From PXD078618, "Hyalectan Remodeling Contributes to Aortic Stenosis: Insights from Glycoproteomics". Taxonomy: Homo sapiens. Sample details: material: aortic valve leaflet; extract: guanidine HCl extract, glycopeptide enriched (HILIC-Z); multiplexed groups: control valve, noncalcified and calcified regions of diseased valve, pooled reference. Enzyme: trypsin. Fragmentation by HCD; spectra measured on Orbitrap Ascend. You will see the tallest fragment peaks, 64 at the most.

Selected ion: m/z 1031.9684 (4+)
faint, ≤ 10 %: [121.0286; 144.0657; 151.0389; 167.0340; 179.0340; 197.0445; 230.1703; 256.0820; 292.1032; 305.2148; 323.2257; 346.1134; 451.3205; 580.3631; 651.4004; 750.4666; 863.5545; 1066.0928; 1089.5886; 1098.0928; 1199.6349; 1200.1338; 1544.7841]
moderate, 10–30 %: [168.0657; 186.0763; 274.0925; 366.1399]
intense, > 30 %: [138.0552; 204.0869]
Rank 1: no peptide assigned
Neutral mass: 4123.844 Da